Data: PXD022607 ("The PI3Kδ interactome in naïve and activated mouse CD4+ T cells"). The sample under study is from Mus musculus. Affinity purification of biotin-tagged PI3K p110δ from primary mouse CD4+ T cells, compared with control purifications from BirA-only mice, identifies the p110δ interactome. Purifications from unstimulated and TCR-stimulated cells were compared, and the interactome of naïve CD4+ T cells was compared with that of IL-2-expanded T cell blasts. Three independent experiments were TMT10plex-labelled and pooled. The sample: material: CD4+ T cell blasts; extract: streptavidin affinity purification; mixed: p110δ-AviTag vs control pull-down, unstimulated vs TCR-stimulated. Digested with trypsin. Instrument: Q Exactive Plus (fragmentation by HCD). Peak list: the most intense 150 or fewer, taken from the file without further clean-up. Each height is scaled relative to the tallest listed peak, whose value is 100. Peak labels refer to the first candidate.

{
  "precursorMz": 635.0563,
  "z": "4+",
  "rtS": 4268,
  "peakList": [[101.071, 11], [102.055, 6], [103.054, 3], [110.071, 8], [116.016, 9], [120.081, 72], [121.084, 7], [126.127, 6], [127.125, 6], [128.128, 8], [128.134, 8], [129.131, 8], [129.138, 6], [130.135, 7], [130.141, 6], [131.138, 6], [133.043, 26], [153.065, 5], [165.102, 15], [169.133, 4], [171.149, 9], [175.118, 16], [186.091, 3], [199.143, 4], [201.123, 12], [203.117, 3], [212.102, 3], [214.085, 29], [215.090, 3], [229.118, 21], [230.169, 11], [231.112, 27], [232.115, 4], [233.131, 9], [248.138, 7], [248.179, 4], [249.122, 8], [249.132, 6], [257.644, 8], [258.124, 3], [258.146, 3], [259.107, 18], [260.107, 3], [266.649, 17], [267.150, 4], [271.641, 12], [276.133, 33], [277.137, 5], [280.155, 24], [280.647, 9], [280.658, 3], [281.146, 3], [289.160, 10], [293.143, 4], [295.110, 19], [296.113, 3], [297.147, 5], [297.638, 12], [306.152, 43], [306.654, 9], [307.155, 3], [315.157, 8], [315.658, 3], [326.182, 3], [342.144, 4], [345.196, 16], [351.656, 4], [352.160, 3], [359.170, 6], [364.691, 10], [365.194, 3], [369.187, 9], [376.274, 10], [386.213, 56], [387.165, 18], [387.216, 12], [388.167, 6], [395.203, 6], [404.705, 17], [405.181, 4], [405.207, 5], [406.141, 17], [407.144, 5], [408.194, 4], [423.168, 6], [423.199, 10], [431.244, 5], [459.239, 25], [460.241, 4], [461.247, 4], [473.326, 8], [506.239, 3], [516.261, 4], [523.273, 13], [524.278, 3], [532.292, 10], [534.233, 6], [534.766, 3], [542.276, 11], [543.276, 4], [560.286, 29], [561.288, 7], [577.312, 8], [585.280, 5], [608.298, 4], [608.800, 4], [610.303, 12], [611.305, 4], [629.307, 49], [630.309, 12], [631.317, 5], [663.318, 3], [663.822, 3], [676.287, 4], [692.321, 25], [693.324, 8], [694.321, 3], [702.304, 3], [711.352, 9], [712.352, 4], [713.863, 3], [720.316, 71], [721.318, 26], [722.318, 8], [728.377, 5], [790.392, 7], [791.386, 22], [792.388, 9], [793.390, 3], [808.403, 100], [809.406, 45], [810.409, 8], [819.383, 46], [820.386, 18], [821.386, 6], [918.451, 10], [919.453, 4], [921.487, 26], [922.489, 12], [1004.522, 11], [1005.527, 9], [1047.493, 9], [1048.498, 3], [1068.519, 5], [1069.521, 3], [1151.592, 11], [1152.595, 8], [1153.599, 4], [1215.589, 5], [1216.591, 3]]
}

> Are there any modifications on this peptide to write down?
Yes. Modification entry: a TMT 6/10/11-plex tag on the N-terminus, carbamidomethylation on C4 and oxidation on M11.

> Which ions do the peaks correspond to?
y(1) +R (175.118), y(2) +N (289.160), y(3) +P (386.213), y(4) +H (523.273), y(5) +S (610.303), y(6) +T (711.352), y(7) +P (808.403), y(7)^2 (404.705), y(8) +L (921.487), y(9) +M(ox) (1068.519), y(9)^2 (534.766), y(10) +F (1215.589), y(10)^2 (608.298), b(1) +(tmt)-D (345.196), b(2) +N (459.239), b(3) +T (560.286), b(4) +C(cam) (720.316), b(5) +V (819.383), b(6) +V (918.451), b(7) +E (1047.493), y(3)-NH3 (369.187), y(7)-H2O (790.392), y(9)-CH4SO (1004.522), y(10)-CH4SO (1151.592), y(11)-H2O^2 (663.318), b(3)-H2O (542.276), b(4)-H2O (702.304), a(2) (431.244), a(3) (532.292), a(4) (692.321), a(5) (791.386), int. VV-CO (171.149), int. VV (199.143), int. VE-CO (201.123), int. PN (212.102), int. VE (229.118), int. FQ-CO (248.138), int. C(cam)V (260.107), int. FQ (276.133), int. FM(ox) (295.110), int. FM(ox)L (408.194), int. QFM(ox) (423.168), int. FQF (423.199), immonium Q (101.071), immonium E (102.055), immonium H (110.071), immonium F (120.081), immonium C(cam) (133.043), intact tag (230.169), tag reporter (126.127), tag reporter (127.125), tag reporter (128.128), tag reporter (128.134), tag reporter (129.131), tag reporter (129.138), tag reporter (130.135), tag reporter (130.141), tag reporter (131.138), immonium F M+1 (121.084), int. FQ M+1 (277.137), int. FM(ox) M+1 (296.113), y(3) M+1 (387.216), y(7)^2 M+1 (405.207), b(2) M+1 (460.241), y(4) M+1 (524.278), b(3)-H2O M+1 (543.276), b(3) M+1 (561.288), y(10)^2 M+1 (608.800), y(5) M+1 (611.305), y(11)-H2O^2 M+1 (663.822), a(4) M+1 (693.324), a(4) M+2 (694.321), y(6) M+1 (712.352), b(4) M+1 (721.318), b(4) M+2 (722.318), a(5) M+1 (792.388), a(5) M+2 (793.390), y(7) M+1 (809.406), y(7) M+2 (810.409), b(5) M+1 (820.386), b(5) M+2 (821.386), b(6) M+1 (919.453), y(8) M+1 (922.489), y(9)-CH4SO M+1 (1005.527), b(7) M+1 (1048.498), y(9) M+1 (1069.521), y(10)-CH4SO M+1 (1152.595), y(10)-CH4SO M+2 (1153.599), y(10) M+1 (1216.591)

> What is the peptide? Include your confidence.
(tmt)-DNTC(cam)VVEFQFM(ox)LPTSHPNR (very strong, 99%)

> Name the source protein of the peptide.
Acetyl-CoA carboxylase 1 (Acaca, Q5SWU9), residues 1172 to 1190.

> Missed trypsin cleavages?
None were missed.

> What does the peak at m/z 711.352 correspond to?
m/z 711.352 represents y(6), namely the last 6 residues (TSHPNR), charge 1+.